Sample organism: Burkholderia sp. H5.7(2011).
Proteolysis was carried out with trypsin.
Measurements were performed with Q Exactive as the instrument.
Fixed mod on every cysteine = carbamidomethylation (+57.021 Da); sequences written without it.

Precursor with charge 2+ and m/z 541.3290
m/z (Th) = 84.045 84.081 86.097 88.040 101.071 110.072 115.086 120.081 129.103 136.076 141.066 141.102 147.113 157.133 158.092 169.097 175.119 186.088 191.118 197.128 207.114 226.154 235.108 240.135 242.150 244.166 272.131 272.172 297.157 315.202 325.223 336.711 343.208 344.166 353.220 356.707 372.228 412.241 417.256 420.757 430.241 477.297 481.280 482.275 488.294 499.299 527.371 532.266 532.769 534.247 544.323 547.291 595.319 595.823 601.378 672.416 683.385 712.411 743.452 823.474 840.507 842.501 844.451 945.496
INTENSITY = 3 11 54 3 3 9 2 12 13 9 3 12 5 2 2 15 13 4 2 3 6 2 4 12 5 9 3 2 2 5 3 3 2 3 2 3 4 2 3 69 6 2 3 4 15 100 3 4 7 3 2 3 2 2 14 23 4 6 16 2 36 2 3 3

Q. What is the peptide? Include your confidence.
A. AGLPAALANRK [0.99]

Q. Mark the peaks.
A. 147.113 is y1, 417.256 is y3, 488.294 is y4, 601.378 is y5, 672.416 is y6, 336.711 is y6²⁺, 743.452 is y7, 372.228 is y7²⁺, 840.507 is y8, 420.757 is y8²⁺, 477.297 is y9²⁺, 242.150 is b3, 481.280 is b6, 129.103 is y1-H2O, 823.474 is y8-NH3, 412.241 is y8-NH3²⁺, 101.071 is a2, 141.102 is PA-CO internal, 158.092 is AN-CO internal, 169.097 is PA internal, 186.088 is AN internal, 240.135 is PAA internal, 353.220 is LPAA internal, 84.081 is imm K-NH3, 86.097 is imm L/I

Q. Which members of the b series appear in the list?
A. b3 and b6.

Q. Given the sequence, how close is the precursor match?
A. A theoretical m/z of 541.3275 puts the error at +2.8 ppm.

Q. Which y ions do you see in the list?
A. y1, y3, y4, y5, y6, y7, y8 and y9.

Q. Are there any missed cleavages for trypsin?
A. Missed after R10; count 1.